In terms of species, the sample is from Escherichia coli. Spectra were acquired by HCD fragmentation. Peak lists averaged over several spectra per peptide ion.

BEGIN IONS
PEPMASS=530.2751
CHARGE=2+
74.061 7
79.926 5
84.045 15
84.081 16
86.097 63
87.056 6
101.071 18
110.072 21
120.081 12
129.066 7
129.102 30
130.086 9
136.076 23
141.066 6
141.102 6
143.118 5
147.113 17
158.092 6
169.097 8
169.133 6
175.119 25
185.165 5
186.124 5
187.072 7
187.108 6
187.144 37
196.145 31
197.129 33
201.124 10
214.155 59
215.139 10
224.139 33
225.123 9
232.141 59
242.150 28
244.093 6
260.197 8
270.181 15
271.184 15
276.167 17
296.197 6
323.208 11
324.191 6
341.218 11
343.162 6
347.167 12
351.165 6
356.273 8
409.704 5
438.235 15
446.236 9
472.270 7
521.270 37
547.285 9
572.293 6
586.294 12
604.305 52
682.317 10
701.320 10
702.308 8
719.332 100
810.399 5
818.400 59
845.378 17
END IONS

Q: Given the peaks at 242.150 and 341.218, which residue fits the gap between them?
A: The residue mass of valine (V) is 99.068, which matches the gap of 99.068.

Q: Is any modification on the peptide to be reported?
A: Yes, this peptide carries deamidation on N4.

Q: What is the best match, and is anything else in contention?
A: QLVN(+0.98)GTVDGR
Reliability: secure
Other candidates: none

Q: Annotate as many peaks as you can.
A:
mz,ion
175.119,y1 +R
232.141,y2 +G
347.167,y3 +D
446.236,y4 +V
547.285,y5 +T
604.305,y6 +G
719.332,y7 +N(+0.98)
818.400,y8 +V
409.704,y8 2+
242.150,b2 +QL
341.218,b3 +V
158.092,y1-NH3
586.294,y6-H2O
701.320,y7-H2O
702.308,y7-NH3
351.165,y7-H2O 2+
224.139,b2-H2O
225.123,b2-NH3
323.208,b3-H2O
324.191,b3-NH3
438.235,b4-H2O
810.399,b8-H2O
101.071,a1
214.155,a2
521.270,precursor-H2O 2+
201.124,TV internal
74.061,T immonium
84.045,Q-NH3 immonium
86.097,L/I immonium

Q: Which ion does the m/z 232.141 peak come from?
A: The ion observed at m/z 232.141 is y2. It represents the last 2 residues (GR), charge 1+.

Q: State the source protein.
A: Probable phosphoglycerate mutase GpmB (gpmB, P0A7A2), residues 106 to 115.